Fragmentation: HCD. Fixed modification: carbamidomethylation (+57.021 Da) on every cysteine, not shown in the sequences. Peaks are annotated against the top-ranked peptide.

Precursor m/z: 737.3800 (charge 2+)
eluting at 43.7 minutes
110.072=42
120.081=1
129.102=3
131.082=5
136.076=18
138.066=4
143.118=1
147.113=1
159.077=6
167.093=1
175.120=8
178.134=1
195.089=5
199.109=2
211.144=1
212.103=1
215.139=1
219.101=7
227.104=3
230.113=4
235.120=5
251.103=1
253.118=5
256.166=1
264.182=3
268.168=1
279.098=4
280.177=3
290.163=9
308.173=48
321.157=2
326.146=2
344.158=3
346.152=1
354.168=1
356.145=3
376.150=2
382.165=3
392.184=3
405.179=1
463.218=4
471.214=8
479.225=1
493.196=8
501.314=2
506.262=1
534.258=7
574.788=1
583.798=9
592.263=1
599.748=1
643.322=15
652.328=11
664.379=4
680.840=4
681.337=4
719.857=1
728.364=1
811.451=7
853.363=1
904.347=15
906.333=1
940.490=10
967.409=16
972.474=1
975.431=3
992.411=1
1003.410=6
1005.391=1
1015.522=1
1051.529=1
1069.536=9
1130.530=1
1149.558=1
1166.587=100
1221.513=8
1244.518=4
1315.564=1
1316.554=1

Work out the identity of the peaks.
y9+ 1166.587; b3+ 308.173; immonium H 110.072; immonium Y 136.076; y10-H2O++ 643.322; y10++ 652.328; y7+ 940.490; b3-H2O+ 290.163; y9++ 583.798; y8+ 1069.536; y1+ 175.120; y6+ 811.451; int. GH 195.089; int. HP 235.120; y11++ isotope 681.337; y5+ 664.379; y11++ 680.840; a3+ 280.177; int. PEE 356.145; int. PE 227.104; int. PE-CO 199.109; y4+ 501.314; immonium F 120.081; y9-NH3+ 1149.558; int. GH-CO 167.093; y9-H2O++ 574.788; a2+ 143.118; y8-H2O+ 1051.529

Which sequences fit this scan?
* LGHPEEFYNLVR | 99%